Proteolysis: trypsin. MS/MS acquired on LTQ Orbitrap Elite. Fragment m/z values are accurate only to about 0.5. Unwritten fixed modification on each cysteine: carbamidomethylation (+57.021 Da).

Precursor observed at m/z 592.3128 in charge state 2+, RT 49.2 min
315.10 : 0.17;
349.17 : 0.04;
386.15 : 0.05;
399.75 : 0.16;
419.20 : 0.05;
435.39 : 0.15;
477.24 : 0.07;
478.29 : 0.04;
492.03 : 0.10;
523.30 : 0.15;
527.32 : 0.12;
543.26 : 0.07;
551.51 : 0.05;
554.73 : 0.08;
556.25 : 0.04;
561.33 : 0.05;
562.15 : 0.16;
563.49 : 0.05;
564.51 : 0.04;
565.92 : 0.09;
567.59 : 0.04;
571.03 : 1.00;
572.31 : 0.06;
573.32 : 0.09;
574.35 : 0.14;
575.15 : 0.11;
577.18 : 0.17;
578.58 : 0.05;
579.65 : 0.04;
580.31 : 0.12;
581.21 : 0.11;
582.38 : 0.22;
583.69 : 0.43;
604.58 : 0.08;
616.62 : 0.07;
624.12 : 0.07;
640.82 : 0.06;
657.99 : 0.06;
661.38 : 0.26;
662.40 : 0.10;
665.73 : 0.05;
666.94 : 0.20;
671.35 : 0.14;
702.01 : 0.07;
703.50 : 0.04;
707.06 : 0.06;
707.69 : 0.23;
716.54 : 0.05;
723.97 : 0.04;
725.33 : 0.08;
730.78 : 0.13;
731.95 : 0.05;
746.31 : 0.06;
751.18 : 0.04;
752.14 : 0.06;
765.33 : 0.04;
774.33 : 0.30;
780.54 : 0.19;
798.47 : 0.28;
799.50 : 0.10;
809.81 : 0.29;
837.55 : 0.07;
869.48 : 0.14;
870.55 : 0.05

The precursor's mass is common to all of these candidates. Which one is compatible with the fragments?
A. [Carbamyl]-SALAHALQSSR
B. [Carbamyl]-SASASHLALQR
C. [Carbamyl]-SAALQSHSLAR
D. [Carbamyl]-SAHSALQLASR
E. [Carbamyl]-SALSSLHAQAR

A, that is, [Carbamyl]-SALAHALQSSR.

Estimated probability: 90%
Assigned peaks:
ion	m/z
b3	315.10
y3	349.17
b4	386.15
y7^2	399.75
y8^2	435.39
y4	477.24
y9^2	492.03
b5	523.30
y10^2	527.32
y5-H2O	572.31
y5-NH3	573.32
precursor-H2O^2	583.69
y6	661.38
y6 13C	662.40
y7	798.47
y7 13C	799.50
y8	869.48
y8 13C	870.55